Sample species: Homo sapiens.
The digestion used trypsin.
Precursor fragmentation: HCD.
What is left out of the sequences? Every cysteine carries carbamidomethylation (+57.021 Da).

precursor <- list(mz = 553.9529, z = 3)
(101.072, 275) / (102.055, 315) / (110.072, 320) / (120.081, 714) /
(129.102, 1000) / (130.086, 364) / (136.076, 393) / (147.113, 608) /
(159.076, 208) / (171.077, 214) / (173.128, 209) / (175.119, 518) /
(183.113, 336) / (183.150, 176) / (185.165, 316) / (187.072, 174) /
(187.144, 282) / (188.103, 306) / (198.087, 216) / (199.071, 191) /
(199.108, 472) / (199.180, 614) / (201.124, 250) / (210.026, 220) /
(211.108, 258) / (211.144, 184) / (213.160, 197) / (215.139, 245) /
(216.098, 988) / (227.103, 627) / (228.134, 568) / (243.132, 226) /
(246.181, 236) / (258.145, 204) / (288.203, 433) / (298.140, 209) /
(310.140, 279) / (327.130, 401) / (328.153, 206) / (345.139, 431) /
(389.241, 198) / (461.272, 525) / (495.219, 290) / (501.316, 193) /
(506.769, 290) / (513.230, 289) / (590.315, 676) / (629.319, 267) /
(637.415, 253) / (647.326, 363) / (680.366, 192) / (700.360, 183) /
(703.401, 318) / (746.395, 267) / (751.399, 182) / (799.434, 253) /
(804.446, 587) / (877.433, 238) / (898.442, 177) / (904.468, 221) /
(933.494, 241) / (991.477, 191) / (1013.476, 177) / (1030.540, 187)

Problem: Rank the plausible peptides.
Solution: NTEVSVPETLESQVK
Conf.: 0.99
Other possibilities: none found

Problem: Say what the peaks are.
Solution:
147.113 y1
246.181 y2
461.272 y4
590.315 y5
703.401 y6
804.446 y7
933.494 y8
1030.540 y9
216.098 b2
345.139 b3
129.102 y1-H2O
130.086 y1-NH3
506.769 y9-H2O++
198.087 b2-H2O
199.071 b2-NH3
327.130 b3-H2O
513.230 b5-H2O
188.103 a2
101.072 imm. Q
102.055 imm. E

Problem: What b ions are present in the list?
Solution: b2 and b3.